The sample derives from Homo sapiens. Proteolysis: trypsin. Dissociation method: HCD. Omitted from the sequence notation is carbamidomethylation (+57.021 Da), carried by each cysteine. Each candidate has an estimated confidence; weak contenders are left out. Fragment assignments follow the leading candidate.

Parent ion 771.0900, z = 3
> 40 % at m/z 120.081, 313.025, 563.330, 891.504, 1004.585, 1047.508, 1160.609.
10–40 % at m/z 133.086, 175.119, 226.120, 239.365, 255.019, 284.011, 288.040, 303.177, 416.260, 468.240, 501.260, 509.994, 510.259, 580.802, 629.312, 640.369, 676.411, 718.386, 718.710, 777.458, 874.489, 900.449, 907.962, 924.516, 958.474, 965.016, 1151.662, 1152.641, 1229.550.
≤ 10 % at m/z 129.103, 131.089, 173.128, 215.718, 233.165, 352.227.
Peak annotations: 175.119 [y1 +R]; 303.177 [y2 +Q]; 416.260 [y3 +I]; 563.330 [y4 +F]; 676.411 [y5 +L]; 777.458 [y6 +T]; 891.504 [y7 +N]; 1004.585 [y8 +L]; 1151.662 [y9 +F]; 900.449 [b8]; 1047.508 [b9 +F]; 1160.609 [b10 +L]; 580.802 [b10²⁺]; 874.489 [y7-NH3]; 120.081 [immonium F]
Best match: EDRLTLDGFLFLNTLFIQR
Assignment confidence: secure, 99%
Calculated monoisotopic mass: 2310.2372 Da | Mass error: +4.7 ppm | Measured neutral mass: 2310.248 Da | Order not shown by the fragments: E1-G8